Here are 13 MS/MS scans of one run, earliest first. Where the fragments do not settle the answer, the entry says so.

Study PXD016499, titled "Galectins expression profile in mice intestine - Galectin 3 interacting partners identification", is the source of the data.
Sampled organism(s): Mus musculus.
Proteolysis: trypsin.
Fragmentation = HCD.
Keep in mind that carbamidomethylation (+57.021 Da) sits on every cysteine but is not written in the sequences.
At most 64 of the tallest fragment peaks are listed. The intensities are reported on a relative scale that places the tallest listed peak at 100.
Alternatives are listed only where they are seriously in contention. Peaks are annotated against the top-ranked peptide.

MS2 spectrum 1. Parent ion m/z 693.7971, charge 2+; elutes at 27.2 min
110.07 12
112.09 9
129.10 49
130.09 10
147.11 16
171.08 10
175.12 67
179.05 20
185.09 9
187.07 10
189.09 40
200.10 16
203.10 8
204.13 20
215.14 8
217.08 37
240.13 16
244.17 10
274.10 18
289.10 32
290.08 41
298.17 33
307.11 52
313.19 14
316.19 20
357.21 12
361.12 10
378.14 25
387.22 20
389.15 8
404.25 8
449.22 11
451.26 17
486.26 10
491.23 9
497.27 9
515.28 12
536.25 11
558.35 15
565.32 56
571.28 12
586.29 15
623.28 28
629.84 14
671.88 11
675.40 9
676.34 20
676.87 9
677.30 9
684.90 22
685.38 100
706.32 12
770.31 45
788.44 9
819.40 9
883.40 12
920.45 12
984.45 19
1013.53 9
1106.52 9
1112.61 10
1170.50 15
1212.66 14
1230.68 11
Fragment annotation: {"y1 +K": 147.11, "y2 +G": 204.13, "y4 +NM": 449.22, "y5 +S": 536.25, "y6 +S": 623.28, "y7 +M(ox)": 770.31, "y8 +I": 883.40, "y9 +T": 984.45, "y11 +GE": 1170.50, "b2 +SE": 217.08, "b3 +G": 274.10, "y1-H2O": 129.10, "y1-NH3": 130.09, "y7-CH4SO": 706.32, "y8-CH4SO": 819.40, "y9-CH4SO": 920.45, "y11-CH4SO": 1106.52, "a2": 189.09}
Likeliest peptide: SEGETIM(ox)SSNMGK 99%
Likely interfering peptide: KEVELTEINRR (2+, m/z 693.89): y1 175.12, b3 357.21, b4 486.26, y4 558.35, y6 788.44, b10 1212.66

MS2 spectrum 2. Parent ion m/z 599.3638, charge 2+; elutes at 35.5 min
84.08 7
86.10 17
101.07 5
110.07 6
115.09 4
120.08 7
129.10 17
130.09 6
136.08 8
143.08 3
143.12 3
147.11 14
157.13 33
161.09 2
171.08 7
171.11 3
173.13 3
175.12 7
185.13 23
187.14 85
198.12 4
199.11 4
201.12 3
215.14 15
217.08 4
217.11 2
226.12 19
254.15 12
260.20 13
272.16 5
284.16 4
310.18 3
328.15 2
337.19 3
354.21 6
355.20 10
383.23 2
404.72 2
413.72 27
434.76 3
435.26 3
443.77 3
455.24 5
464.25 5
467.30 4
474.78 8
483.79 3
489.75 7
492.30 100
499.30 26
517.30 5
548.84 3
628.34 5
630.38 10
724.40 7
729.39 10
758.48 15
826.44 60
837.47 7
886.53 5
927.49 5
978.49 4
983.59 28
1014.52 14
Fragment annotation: {"y1 +K": 147.11, "y2 +L": 260.20, "y4 +QE": 517.30, "y5 +I": 630.38, "y6 +K": 758.48, "y7 +Q": 886.53, "y7++": 443.77, "y8 +P": 983.59, "y8++": 492.30, "y9++ +L": 548.84, "b2 +TL": 215.14, "y1-H2O": 129.10, "y1-NH3": 130.09, "y7-H2O++": 434.76, "y7-NH3++": 435.26, "y8-NH3++": 483.79, "a2": 187.14, "int. PQ-CO": 198.12, "int. PQ": 226.12, "int. PQK": 354.21, "int. LPQK": 467.30, "int. PQKIQE": 724.40, "immonium K-NH3": 84.08, "immonium L/I": 86.10, "immonium Q": 101.07}
Likeliest peptide: TLPQKIQELK 99%

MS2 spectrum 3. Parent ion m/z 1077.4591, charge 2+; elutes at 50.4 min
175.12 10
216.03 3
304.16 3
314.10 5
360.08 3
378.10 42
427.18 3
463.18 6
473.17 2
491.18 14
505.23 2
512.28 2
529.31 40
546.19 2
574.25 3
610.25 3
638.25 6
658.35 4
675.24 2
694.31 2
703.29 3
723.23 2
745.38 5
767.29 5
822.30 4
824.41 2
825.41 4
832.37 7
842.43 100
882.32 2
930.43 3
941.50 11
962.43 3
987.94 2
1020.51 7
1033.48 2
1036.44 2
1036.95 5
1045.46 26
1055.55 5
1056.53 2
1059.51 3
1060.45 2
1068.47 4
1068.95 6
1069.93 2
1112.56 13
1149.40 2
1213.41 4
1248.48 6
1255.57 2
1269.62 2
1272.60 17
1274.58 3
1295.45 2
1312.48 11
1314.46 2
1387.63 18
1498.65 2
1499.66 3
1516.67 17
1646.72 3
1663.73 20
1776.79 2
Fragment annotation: {"y1 +R": 175.12, "y2 +E": 304.16, "y4 +PK": 529.31, "y5 +E": 658.35, "y6 +S": 745.38, "y7 +P": 842.43, "y8 +V": 941.50, "y9 +N": 1055.55, "y10 +G": 1112.56, "y11 +C": 1272.60, "y12 +D": 1387.63, "y12++": 694.31, "y13 +E": 1516.67, "y14 +F": 1663.73, "y14++": 832.37, "y16++ +M(ox)I": 962.43, "b3 +DDM(ox)": 378.10, "b4 +I": 491.18, "b5 +F": 638.25, "b6 +E": 767.29, "b7 +D": 882.32, "b10 +CGN": 1213.41, "b11 +V": 1312.48, "y4-NH3": 512.28, "y7-NH3": 825.41, "y11-NH3": 1255.57, "y13-H2O": 1498.65, "y14-NH3": 1646.72, "y16-CH4SO++": 930.43, "b3-CH4SO": 314.10, "b3-H2O": 360.08, "b4-CH4SO": 427.18, "b4-H2O": 473.17, "b5-CH4SO": 574.25, "b6-CH4SO": 703.29, "b11-CH4SO": 1248.48, "b11-NH3": 1295.45, "a4": 463.18, "a5": 610.25, "prec-CH4SO++": 1045.46, "prec-NH3++": 1068.95, "int. IFED": 505.23, "y13-H2O isotope": 1499.66}
Likeliest peptide: DDM(ox)IFEDCGNVPSEPKER 99%

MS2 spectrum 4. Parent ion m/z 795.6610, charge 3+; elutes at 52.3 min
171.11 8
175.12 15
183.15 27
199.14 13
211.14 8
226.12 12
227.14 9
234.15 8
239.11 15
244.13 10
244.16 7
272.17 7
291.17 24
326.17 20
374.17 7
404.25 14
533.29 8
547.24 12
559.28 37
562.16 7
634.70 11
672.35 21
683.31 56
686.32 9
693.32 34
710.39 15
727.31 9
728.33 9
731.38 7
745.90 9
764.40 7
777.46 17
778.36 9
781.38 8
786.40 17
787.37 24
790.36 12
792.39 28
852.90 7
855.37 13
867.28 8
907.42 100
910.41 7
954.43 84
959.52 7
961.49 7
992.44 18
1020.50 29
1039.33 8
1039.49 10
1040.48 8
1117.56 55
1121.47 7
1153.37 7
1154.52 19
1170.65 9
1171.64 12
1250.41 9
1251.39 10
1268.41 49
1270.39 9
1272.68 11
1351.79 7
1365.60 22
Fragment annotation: {"y2 +SK": 234.15, "y3 +G": 291.17, "y4 +I": 404.25, "y5 +E": 533.29, "y6 +C": 693.32, "y7 +V": 792.39, "y8 +D": 907.42, "y9 +I": 1020.50, "y10 +P": 1117.56, "y10++": 559.28, "b2 +DK": 244.13, "b5 +STD": 547.24, "b11": 1268.41, "b2-H2O": 226.12, "b11-H2O": 1250.41, "b11-NH3": 1251.39, "int. IG": 171.11, "int. PI-CO": 183.15, "int. PI": 211.14, "int. DPI": 326.17}
Likeliest peptide: DKSTDCCGDNDPIDVCEIGSK 99%

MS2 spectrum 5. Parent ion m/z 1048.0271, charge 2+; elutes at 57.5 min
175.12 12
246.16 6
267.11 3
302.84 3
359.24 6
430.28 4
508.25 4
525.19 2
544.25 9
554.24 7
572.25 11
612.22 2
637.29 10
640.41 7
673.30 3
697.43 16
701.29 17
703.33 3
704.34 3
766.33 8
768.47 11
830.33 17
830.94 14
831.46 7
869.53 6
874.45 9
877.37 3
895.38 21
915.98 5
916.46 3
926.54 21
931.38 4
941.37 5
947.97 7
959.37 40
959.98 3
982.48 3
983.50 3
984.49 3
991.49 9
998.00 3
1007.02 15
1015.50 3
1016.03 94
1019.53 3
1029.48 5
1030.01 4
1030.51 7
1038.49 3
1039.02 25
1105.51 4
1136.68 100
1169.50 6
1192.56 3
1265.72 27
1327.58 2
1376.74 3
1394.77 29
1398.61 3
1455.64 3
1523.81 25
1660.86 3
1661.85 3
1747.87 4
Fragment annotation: {"y1 +R": 175.12, "y2 +A": 246.16, "y3 +L": 359.24, "y4 +A": 430.28, "y6 +PL": 640.41, "y7 +G": 697.43, "y8 +A": 768.47, "y9 +T": 869.53, "y10 +G": 926.54, "y12 +PL": 1136.68, "y13 +E": 1265.72, "y14 +E": 1394.77, "y15 +E": 1523.81, "y16 +H": 1660.86, "y16++": 830.94, "y17 +S": 1747.87, "y17++": 874.45, "y18++ +M(ox)": 947.97, "y19++ +S": 991.49, "b5": 572.25, "b6 +E": 701.29, "b7 +E": 830.33, "b8 +E": 959.37, "b10 +PL": 1169.50, "b12 +GT": 1327.58, "b13 +A": 1398.61, "b14 +G": 1455.64, "y14-H2O": 1376.74, "y19-H2O++": 982.48, "b5-CH4SO": 508.25, "b5-H2O": 554.24, "b6-CH4SO": 637.29, "b7-CH4SO": 766.33, "b8-CH4SO": 895.38, "b8-H2O": 941.37, "b10-CH4SO": 1105.51, "a5": 544.25, "a6": 673.30, "a8": 931.38, "prec-CH4SO++": 1016.03, "prec-H2O++": 1039.02, "int. HE": 267.11, "int. HEEE": 525.19}
Likeliest peptide: ISM(ox)SHEEEPLGTAGPLALAR 99%

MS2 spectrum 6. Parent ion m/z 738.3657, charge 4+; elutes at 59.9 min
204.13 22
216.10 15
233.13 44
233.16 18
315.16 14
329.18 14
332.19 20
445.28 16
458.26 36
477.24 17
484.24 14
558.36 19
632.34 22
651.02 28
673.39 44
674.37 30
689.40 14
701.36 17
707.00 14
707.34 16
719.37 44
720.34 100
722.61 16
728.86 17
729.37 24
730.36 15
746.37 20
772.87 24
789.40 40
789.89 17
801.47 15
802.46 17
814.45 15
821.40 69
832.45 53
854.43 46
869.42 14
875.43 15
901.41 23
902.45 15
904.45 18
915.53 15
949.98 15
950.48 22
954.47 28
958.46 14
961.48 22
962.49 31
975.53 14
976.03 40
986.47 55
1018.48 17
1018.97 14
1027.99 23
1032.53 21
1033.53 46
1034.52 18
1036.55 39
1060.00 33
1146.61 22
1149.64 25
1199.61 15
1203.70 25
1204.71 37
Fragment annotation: {"y2 +GK": 204.13, "y3 +Q": 332.19, "y4 +I": 445.28, "y5 +L": 558.36, "y6 +D": 673.39, "y7 +K": 801.47, "y8 +N": 915.53, "y8++": 458.26, "y13++": 772.87, "y14++ +P": 821.40, "y15++ +C": 901.41, "y17++ +GL": 986.47, "y18++ +F": 1060.00, "y18+++": 707.00, "b5": 632.34, "b6 +S": 719.37, "b7 +I": 832.45, "b9 +FG": 1036.55, "b10 +L": 1149.64, "b17++": 1018.48, "y3-NH3": 315.16, "y14-CH4SO++": 789.40, "y15-CH4SO++": 869.42, "y17-CH4SO++": 954.47, "b6-H2O": 701.36, "b7-H2O": 814.45, "b8-NH3": 962.49}
Likeliest peptide: KFIQDSIFGLCPHM(ox)TEDNKDLIQGK 99%

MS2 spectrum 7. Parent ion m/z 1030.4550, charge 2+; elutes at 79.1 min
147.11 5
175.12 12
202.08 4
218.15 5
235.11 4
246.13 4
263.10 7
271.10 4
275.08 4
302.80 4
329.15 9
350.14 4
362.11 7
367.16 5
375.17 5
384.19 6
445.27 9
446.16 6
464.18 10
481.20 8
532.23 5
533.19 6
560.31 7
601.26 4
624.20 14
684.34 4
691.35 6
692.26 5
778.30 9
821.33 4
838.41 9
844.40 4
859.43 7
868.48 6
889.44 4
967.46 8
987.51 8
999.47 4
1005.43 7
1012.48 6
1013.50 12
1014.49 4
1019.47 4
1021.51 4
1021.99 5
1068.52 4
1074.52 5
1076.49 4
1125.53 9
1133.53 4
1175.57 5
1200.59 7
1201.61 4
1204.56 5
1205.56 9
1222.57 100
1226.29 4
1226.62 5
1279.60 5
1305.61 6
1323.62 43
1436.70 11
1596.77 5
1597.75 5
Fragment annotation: {"y1 +K": 147.11, "y2 +A": 218.15, "y4 +NL": 445.27, "y5 +D": 560.31, "y6 +M": 691.35, "y7 +F": 838.41, "y8 +E": 967.46, "y9 +T": 1068.52, "y10 +G": 1125.53, "y11 +P": 1222.57, "y12 +T": 1323.62, "y13 +I": 1436.70, "b2 +FD": 263.10, "b3 +S": 350.14, "b4 +N": 464.18, "b5 +C": 624.20, "y11-H2O": 1204.56, "y11-NH3": 1205.56, "y12-H2O": 1305.61, "b4-H2O": 446.16, "a2": 235.11, "int. SN": 202.08, "int. NC": 275.08, "int. SNC": 362.11, "int. CIT": 375.17}
Likeliest peptide: FDSNCITPGTEFMDNLAK 99%

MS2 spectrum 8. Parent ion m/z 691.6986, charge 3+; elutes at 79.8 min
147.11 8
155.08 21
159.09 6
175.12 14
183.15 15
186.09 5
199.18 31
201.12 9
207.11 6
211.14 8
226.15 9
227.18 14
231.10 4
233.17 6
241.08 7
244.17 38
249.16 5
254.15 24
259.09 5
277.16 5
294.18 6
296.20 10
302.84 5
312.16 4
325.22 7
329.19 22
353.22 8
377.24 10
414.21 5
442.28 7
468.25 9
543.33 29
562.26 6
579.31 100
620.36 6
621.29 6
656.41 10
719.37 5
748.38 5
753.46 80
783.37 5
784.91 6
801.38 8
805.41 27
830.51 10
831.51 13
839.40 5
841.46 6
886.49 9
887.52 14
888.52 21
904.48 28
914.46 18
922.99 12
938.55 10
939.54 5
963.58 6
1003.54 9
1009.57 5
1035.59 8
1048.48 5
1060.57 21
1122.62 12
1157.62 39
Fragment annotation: {"y1 +R": 175.12, "y3 +PG": 329.19, "y4 +I": 442.28, "y5 +T": 543.33, "y6 +L": 656.41, "y7 +P": 753.46, "y7++": 377.24, "y9 +GQ": 938.55, "y10 +A": 1009.57, "b2 +IS": 201.12, "y3-NH3": 312.16, "b3-H2O": 296.20}
Likeliest peptide: ISIVESCFGAAGQPLTIPGR 90%
Likely interfering peptide: IIPGVVDGEFLPK (2+, m/z 692.40): y1 147.11, b2 227.18, y2 244.17, y7 805.41, y8 904.48, y9 1003.54, y10 1060.57, y11 1157.62

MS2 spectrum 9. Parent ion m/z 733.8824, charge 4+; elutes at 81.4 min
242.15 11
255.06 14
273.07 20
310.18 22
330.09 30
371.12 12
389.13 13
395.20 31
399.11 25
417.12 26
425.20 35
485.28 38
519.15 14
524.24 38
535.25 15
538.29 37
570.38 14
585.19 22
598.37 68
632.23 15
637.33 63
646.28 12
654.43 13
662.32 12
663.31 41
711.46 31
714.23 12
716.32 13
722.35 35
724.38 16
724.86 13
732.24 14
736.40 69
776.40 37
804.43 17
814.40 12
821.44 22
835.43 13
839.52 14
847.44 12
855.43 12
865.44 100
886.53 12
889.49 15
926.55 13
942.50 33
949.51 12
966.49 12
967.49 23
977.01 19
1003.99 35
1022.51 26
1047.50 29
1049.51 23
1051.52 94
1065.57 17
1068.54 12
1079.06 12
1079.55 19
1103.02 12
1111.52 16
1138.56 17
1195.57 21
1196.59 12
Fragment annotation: {"y4": 535.25, "y5 +Q": 663.31, "y6 +I": 776.40, "y7 +L": 889.49, "y8 +C": 1049.51, "y16++": 1003.99, "y17++ +S": 1047.50, "y18++ +Q": 1111.52, "b4": 485.28, "b5 +I": 598.37, "b6 +L": 711.46, "b7 +Q": 839.52, "b8 +S": 926.55, "b14++": 821.44, "b16++ +LE": 942.50, "b17++ +C": 1022.51, "b18++ +L": 1079.06, "y5-NH3": 646.28, "y18-NH3++": 1103.02, "a5": 570.38, "b18++ isotope": 1079.55}
Likeliest peptide: RVTQILQSPAFREDLECLIQEQMK 90%

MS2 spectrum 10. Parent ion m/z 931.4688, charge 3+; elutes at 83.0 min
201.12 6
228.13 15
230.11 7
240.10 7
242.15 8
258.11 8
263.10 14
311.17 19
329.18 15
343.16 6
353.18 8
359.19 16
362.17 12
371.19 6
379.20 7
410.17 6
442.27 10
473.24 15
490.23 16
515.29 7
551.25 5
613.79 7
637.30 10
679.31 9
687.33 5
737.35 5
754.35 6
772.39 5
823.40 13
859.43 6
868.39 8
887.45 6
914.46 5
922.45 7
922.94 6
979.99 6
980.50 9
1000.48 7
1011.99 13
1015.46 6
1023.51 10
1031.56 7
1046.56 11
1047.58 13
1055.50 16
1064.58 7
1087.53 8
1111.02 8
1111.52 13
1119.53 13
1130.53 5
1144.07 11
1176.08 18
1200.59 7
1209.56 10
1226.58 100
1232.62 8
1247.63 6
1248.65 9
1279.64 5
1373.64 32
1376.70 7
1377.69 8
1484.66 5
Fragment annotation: {"y4": 551.25, "y5 +Q": 679.31, "y16++": 1011.99, "y17++ +S": 1055.50, "y18++ +Q": 1119.53, "y19++ +L": 1176.08, "y20++ +I": 1232.62, "b2 +VT": 201.12, "b3 +Q": 329.18, "b4 +I": 442.27, "y7-H2O": 887.45, "y16-CH4SO++": 979.99, "y17-CH4SO++": 1023.51, "y18-CH4SO++": 1087.53, "y18-NH3++": 1111.02, "y19-CH4SO++": 1144.07, "b3-H2O": 311.17, "int. IQE-H2O": 353.18, "int. IQE": 371.19, "y16-CH4SO++ isotope": 980.50, "y18-NH3++ isotope": 1111.52}
Likeliest peptide: VTQILQSPAFREDLECLIQEQM(ox)K 90%
Likely interfering peptide: FDVQFPENNWINPDK (2+, m/z 931.94): b2 263.10, y3 359.19, b3 362.17, y4 473.24, b4 490.23, b5 637.30, y8 1000.48, y10 1226.58, y11 1373.64

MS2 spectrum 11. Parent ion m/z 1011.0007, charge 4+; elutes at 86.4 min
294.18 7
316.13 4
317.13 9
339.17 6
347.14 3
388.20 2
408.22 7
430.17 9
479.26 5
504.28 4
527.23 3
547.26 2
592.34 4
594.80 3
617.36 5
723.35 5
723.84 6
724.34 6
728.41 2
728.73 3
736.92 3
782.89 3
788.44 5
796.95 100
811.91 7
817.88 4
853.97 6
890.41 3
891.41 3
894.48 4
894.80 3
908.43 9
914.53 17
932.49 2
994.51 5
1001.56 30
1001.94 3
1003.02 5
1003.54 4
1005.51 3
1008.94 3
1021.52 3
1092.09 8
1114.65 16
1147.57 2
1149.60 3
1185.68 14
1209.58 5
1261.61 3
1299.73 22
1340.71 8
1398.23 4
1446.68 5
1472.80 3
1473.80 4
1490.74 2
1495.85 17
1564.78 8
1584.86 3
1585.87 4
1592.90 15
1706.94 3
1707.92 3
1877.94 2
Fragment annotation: {"y19++": 1092.09, "y19+++": 728.41, "y20++ +D": 1149.60, "y24++": 1340.71, "y26++ +WN": 1490.74, "b3 +CVG": 317.13}
Likeliest peptide: CVGVGESDGSIWNPDGIDPKELEDFKLQHGSILGFPK 60%

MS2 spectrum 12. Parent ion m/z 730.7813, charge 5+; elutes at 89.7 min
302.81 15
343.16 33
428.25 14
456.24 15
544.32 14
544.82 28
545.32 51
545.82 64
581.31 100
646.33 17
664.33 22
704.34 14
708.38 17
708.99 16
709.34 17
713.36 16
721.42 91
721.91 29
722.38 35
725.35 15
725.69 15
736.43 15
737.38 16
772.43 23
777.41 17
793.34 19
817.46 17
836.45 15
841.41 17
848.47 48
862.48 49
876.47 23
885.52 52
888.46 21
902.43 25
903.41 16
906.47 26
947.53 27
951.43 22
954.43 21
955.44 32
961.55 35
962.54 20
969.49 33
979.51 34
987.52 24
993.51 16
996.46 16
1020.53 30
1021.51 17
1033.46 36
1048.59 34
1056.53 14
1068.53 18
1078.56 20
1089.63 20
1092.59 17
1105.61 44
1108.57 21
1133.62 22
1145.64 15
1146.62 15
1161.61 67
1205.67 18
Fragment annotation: {"y7": 862.48, "y8 +V": 961.55, "y13++": 736.43, "b17++": 1033.46}
Likeliest peptide: SMETHIIHTFKEDFYGEILNVAIVGYLRPEK 60%

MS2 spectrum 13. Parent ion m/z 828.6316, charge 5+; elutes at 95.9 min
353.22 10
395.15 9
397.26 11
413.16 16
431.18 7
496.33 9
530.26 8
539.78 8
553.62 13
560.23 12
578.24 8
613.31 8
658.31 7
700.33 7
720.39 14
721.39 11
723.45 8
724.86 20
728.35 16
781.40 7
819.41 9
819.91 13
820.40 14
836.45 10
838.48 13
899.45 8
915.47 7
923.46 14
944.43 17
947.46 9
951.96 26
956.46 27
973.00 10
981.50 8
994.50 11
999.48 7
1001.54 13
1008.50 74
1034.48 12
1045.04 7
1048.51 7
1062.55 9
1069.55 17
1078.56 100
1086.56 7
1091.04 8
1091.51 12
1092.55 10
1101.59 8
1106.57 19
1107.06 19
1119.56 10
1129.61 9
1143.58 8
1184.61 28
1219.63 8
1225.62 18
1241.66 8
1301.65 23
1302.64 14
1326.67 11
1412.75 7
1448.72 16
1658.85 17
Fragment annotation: {"y3 +HLK": 397.26, "y4 +V": 496.33, "y6 +NI": 723.45, "y7 +D": 838.48, "y8 +Y": 1001.54, "y9 +Q": 1129.61, "y11 +GD": 1301.65, "y12 +F": 1448.72, "y12++": 724.86, "y13++ +L": 781.40, "y14 +P": 1658.85, "y14+++": 553.62, "b9": 899.45, "b10 +G": 956.46, "b11 +I": 1069.55, "b17++": 923.46, "b18++ +G": 951.96, "b19++ +I": 1008.50, "b21++ +PV": 1106.57, "b23++ +VG": 1184.61, "b19-H2O++": 999.48, "b20-NH3++": 1048.51, "int. PVVG": 353.22, "int. PLFGD": 530.26}
Likeliest peptide: AFITHGGTNGIYEAIYHGIPVVGIPLFGDQYDNIVHLK 90%